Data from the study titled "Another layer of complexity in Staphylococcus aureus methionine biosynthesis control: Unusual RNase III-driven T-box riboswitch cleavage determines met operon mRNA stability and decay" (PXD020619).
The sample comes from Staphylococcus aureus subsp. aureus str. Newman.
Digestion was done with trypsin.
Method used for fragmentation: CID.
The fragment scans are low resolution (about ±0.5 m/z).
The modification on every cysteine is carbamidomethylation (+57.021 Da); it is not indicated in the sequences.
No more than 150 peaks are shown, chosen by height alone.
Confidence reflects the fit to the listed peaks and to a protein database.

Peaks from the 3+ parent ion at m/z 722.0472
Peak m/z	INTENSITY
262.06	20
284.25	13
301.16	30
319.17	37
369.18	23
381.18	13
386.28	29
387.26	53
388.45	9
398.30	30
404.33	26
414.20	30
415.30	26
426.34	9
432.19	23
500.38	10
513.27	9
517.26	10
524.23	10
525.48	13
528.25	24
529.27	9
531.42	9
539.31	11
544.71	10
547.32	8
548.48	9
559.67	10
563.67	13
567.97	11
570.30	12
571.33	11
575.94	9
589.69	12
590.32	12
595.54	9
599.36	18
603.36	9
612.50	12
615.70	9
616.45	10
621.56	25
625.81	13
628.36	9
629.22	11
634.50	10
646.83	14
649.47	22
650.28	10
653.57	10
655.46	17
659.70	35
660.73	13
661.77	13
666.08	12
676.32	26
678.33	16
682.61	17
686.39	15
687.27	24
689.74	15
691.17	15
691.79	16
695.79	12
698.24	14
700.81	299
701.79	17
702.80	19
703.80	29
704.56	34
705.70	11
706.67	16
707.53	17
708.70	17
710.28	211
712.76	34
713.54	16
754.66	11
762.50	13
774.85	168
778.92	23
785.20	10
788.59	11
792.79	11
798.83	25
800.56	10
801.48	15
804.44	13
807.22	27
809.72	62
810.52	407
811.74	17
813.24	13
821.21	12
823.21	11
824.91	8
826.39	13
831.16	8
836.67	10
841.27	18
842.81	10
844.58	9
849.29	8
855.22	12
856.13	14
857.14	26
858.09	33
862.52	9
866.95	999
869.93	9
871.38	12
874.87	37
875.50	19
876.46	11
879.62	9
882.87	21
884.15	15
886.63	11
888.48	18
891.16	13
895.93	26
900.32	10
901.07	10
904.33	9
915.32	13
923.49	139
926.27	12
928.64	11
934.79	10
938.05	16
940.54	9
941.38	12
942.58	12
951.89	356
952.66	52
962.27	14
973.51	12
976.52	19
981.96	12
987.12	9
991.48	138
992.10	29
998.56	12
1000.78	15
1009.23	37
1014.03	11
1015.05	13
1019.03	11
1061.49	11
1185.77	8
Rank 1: FNGILATEGAEVLEAK(+8)DWGK(+8)
Match probability: 0.99
Not ruled out: n/a
Modified residues: a heavy SILAC label on K16 and a heavy SILAC label on K20 | Formula: C85[13C]12H150N20[15N]4O31 | Theoretical neutral mass: 2163.1183 Da | Backbone bonds with an ion: 7 of 19 | Taxon: Staphylococcus aureus | Precursor neutral mass: 2163.120 Da | Residues the ladder does not order: T7-D17, W18-K20
Marked peaks:
866.95	y16 2+
810.52	y15 2+
951.89	y18 2+
774.85	y14 2+
923.49	y17 2+
1009.23	y19 2+
319.17	b3
398.30	y3
301.16	b3-H2O
414.20	b4-H2O
528.25	b5-NH3
432.19	b4
529.27	b5-NH3 iso1